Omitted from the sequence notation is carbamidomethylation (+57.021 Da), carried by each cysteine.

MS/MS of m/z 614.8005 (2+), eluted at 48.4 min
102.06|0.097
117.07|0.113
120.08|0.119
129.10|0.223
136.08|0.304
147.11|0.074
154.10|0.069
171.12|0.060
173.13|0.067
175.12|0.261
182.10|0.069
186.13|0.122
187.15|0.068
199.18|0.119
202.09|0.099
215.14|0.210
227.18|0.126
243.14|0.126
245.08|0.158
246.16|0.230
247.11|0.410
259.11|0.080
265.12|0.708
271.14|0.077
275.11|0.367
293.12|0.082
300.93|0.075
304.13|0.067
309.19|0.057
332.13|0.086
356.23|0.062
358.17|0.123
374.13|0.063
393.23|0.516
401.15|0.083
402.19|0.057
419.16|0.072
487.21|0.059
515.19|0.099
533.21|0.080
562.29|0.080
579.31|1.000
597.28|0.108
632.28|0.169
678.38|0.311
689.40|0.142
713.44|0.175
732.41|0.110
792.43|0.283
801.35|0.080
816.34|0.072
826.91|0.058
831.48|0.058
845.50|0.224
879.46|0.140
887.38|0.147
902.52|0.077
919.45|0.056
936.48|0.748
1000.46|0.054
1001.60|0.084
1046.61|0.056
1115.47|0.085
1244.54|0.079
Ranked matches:
- EYGSNVWFAR: 99%
Chemical formula: C57H77N15O16
Theoretical neutral mass: 1227.5673 Da
Mass error: +15.6 ppm
Bonds covered: 8 of 9
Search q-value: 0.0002
Precursor neutral mass: 1227.586 Da
Peak assignments:
| m/z | ion |
|---|---|
| 102.06 | a1 |
| 120.08 | immonium F |
| 136.08 | immonium Y |
| 175.12 | y1 |
| 202.09 | int SN |
| 246.16 | y2 |
| 259.11 | int GSN |
| 265.12 | a2 |
| 275.11 | b2-H2O |
| 293.12 | b2 |
| 332.13 | b3-H2O |
| 393.23 | y3 |
| 419.16 | b4-H2O |
| 533.21 | b5-H2O |
| 579.31 | y4 |
| 632.28 | b6-H2O |
| 678.38 | y5 |
| 792.43 | y6 |
| 879.46 | y7 |
| 919.45 | y8-NH3 |
| 936.48 | y8 |

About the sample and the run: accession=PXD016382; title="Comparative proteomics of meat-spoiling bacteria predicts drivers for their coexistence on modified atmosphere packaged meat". Experimental condition: material: bacterial cells; medium: meat simulation medium; time: exponential growth phase. Protease: trypsin. Instrument: Q Exactive HF-X; fragmentation: HCD.